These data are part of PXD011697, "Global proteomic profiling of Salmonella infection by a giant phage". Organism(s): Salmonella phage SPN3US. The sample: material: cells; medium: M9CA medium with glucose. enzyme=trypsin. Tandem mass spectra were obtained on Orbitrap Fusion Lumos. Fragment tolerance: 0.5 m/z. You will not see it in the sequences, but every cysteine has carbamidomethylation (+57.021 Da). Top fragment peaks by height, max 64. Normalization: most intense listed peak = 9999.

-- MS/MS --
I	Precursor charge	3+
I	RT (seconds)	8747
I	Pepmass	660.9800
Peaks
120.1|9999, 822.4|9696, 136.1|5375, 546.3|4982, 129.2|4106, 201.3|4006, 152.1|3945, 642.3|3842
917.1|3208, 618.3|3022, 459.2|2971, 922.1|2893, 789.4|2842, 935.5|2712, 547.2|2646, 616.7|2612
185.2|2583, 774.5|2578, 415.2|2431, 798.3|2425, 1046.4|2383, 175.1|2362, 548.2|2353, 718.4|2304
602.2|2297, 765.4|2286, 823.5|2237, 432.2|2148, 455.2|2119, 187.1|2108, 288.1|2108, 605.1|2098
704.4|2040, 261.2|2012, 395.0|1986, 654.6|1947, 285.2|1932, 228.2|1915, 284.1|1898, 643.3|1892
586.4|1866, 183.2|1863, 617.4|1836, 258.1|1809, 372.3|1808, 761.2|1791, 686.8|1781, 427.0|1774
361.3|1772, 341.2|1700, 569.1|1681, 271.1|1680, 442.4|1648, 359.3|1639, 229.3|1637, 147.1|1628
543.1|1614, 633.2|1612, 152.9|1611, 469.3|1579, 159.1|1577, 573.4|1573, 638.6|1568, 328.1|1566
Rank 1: M[+15.9949]HIDEFQELGFSVAWR
Confidence: 0.99
Mods: oxidation on M1 | Precursor error: -0.9 ppm | Matched intensity: 33% | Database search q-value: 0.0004 | Residues the ladder does not order: M1-H2, I3-E5, Q7-E8, S12-V13
Peak identities: 120.1 = immonium F; 159.1 = immonium W; 175.1 = y1; 285.2 = b2; 361.3 = y2; 415.2 = y3-NH3; 432.2 = y3; 618.3 = y5; 642.3 = b5; 643.3 = b5 iso1; 765.4 = y6; 789.4 = b6; 822.4 = y7; 823.5 = y7 iso1; 935.5 = y8; 1046.4 = b8